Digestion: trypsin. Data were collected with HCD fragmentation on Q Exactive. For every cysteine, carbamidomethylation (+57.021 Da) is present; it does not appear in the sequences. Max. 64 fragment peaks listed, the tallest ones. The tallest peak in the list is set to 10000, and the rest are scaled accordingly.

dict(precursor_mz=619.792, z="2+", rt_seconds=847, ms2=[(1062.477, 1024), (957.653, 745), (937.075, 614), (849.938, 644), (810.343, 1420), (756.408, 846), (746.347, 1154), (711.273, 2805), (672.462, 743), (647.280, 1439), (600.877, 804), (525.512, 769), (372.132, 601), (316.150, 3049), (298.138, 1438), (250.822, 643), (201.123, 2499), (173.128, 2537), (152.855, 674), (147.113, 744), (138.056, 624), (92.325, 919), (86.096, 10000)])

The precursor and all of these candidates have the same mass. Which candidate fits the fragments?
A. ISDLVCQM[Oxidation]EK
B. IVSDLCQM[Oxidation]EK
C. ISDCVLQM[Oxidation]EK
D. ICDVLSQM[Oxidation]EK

Answer: A

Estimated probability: 0.99
Ion assignments: 86.096 immonium L/I; 147.113 y_1; 173.128 a_2; 201.123 b_2; 298.138 b_3-H2O; 316.150 b_3; 647.280 y_5-CH4SO; 711.273 y_5; 746.347 y_6-CH4SO; 810.343 y_6